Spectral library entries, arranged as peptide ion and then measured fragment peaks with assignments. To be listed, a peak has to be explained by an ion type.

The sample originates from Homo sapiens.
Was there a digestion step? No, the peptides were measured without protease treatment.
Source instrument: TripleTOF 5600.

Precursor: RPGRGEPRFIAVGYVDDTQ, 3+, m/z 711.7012
#1 130.051=22% [y1-NH3]
#2 136.077=19% [immonium Y]
#3 147.078=30% [y1]
#4 237.134=7% [b2-NH3]
#5 248.124=22% [y2]
#6 254.161=16% [b2]
#7 594.303=8% [internal-PGRGEP]
#8 625.353=9% [a6]
#9 636.321=16% [b6-NH3]
#10 653.350=33% [b6]
#11 943.482=7% [b17²⁺]
#12 1149.631=9% [b10-NH3]
#13 1220.645=16% [b11-NH3]
#14 1237.688=13% [b11]
#15 1308.774=8% [a12]
#16 1319.740=7% [b12-NH3]
#17 1336.760=9% [b12]
#18 1376.737=37% [b13-NH3]
#19 1393.786=27% [b13]
#20 1480.768=12% [y13]
#21 1528.850=40% [a14]
#22 1539.828=30% [b14-NH3]
#23 1556.854=45% [b14]
#24 1627.923=23% [a15]
#25 1638.901=10% [b15-NH3]
#26 1655.920=28% [b15]
#27 1753.918=31% [b16-NH3]
#28 1770.954=83% [b16]
#29 1867.946=29% [b17-H2O]
#30 1879.916=15% [y17]
#31 1885.972=100% [b17]
#32 1969.019=32% [b18-H2O]
#33 1987.023=16% [b18]
Estimated probability: 0.99

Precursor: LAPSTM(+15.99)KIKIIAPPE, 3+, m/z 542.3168
#1 157.134=30% [a2]
#2 185.127=29% [b2]
#3 195.115=5% [internal-PP]
#4 227.097=7% [y2-H2O]
#5 245.111=90% [y2]
#6 342.164=100% [y3]
#7 413.206=5% [y4]
#8 642.388=10% [b12²⁺]
#9 674.359=7% [internal-PSTM(+15.99)KI]
#10 986.574=7% [b9]
#11 1035.651=4% [b10-CH4SO]
#12 1071.644=4% [a10]
#13 1099.649=74% [b10]
#14 1255.766=5% [a12]
#15 1283.794=17% [b12]
#16 1380.834=17% [b13]
#17 1422.789=4% [y13-H2O]
#18 1440.810=95% [y13]
#19 1511.841=8% [y14]
Estimated probability: 0.99

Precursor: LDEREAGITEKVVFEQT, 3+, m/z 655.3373
#1 120.068=38% [y1]
#2 120.081=71% [immonium F]
#3 230.112=57% [y2-H2O]
#4 643.312=37% [b5]
#5 714.340=34% [b6]
#6 771.357=71% [b7]
#7 856.450=100% [a8]
#8 884.451=59% [b8]
#9 985.495=22% [b9]
#10 1086.552=35% [a10]
#11 1114.540=51% [b10]
#12 1324.700=37% [b12-NH3]
#13 1341.709=44% [b12]
#14 1440.783=71% [b13]
#15 1587.877=36% [b14]
#16 1716.876=91% [b15]
Estimated probability: 0.99